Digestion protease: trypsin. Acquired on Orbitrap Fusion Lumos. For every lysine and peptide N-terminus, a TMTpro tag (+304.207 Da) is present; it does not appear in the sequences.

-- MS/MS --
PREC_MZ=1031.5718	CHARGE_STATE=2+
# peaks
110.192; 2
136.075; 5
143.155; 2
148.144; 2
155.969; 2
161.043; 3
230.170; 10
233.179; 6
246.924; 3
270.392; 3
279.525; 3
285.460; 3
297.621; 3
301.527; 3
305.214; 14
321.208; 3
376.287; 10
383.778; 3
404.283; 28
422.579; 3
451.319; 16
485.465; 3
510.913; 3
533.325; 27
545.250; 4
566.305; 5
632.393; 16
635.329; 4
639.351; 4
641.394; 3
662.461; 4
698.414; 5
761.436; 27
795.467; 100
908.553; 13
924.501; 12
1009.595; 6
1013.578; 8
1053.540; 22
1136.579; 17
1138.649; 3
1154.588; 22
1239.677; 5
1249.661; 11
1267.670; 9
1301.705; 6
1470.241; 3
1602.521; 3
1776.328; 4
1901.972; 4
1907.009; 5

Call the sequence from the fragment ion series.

With m/z 1031.5718 and charge 2+, the precursor has a neutral mass of 2061.129 Da.

Take water plus a proton (19.018) as the start and read the y series from the C-terminus:
y1 451.319: +432.301 = K(+304.21)
y2 641.394: +190.075 = W(+3.99)
y3 698.414: +57.020 = G
y4 795.467: +97.053 = P
y5 908.553: +113.086 = L/I
y6 1009.595: +101.042 = T
y7 1138.649: +129.054 = E
y8 1301.705: +163.056 = Y
End of the y ladder to MH+: 760.43 = a gap (residues unknown)

The b series is read from the N-terminus and starts from a proton (1.007):
b1 404.283: +403.276 = V with the terminal +304.21
b2 533.325: +129.042 = E
b3 632.393: +99.068 = V
b4 761.436: +129.043 = E
b5 924.501: +163.065 = Y
b6 1053.540: +129.039 = E
b7 1154.588: +101.048 = T
b8 1267.670: +113.082 = L/I

Sequence matched: VEVEYETLPGW[Trp->Kynurenin]K (theoretical mass 2061.128 Da). Caveat: nothing in these steps tells L from I.

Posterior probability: 90%
Fragment ions: 451.319 is y1, 641.394 is y2, 698.414 is y3, 795.467 is y4, 908.553 is y5, 1009.595 is y6, 1138.649 is y7, 1301.705 is y8, 404.283 is b1, 533.325 is b2, 632.393 is b3, 761.436 is b4, 924.501 is b5, 1053.540 is b6, 1154.588 is b7, 1267.670 is b8, 1136.579 is b7-H2O, 1249.661 is b8-H2O, 376.287 is a1, 1239.677 is a8, 136.075 is imm Y, 305.214 is cleaved tag